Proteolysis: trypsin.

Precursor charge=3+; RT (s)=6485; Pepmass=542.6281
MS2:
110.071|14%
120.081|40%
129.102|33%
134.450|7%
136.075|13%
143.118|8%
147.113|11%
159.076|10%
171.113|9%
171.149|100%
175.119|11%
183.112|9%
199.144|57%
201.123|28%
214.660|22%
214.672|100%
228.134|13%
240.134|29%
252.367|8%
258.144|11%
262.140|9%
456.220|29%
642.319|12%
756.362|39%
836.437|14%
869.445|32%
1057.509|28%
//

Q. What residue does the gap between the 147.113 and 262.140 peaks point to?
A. They sit 115.027 apart, and that matches aspartate (D) (residue mass 115.027).

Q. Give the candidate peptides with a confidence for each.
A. VVVTGLGMINSVGHDK, 0.99

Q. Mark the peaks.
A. 147.113 y1, 262.140 y2, 456.220 y4, 642.319 y6, 756.362 y7, 869.445 y8, 1057.509 y10, 199.144 b2, 129.102 y1-H2O, 171.149 a2, 143.118 GL-CO internal, 159.076 TG internal, 171.113 GL internal, 183.112 VT-H2O internal, 201.123 VT internal, 228.134 IN internal, 240.134 VTG-H2O internal, 258.144 VTG internal, 110.071 immonium H

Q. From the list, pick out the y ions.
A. y1, y2, y4, y6, y7, y8 and y10.

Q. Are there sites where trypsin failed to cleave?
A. The peptide contains none.